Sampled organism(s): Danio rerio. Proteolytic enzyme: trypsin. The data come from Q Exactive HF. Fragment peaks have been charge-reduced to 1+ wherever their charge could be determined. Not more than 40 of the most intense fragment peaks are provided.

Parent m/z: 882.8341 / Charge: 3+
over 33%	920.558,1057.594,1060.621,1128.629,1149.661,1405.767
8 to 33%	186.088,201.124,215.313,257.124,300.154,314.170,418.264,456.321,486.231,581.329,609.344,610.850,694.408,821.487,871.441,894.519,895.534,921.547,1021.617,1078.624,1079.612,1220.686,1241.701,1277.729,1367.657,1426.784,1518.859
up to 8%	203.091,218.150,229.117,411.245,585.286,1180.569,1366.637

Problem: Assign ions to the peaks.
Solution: 218.15 y2 +AK, 418.26 y4 +SI, 581.33 y5 +Y, 694.41 y6 +L, 894.52 y8 +SL, 1057.59 y9 +Y, 1128.63 y10 +A, 1241.70 y11 +I, 1426.78 y13 +GQ, 609.34 b5, 821.49 b7 +VL, 411.25 b7 2+, 920.56 b8 +V, 1021.62 b9 +T, 1078.62 b10 +G, 1149.66 b11 +A, 1220.69 b12 +A, 610.85 b12 2+, 1277.73 b13 +G, 1405.77 b14 +Q, 1518.86 b15 +I, 201.12 y2-NH3, 1060.62 b10-H2O, 186.09 int(GQ), 257.12 int(AGQ)

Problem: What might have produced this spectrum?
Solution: [Acetyl]-AEPIRVLVTGAAGQIAYSLLYSIAK, near certain

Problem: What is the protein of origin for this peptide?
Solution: Malate dehydrogenase (mdh1aa, A0A8M1P861), residues 2 to 26.

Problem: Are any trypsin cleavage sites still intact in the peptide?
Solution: Missed after R5; count 1.

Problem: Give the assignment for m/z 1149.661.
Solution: What appears at m/z 1149.661 is b11, namely the first 11 residues (AEPIRVLVTGA), charge 1+.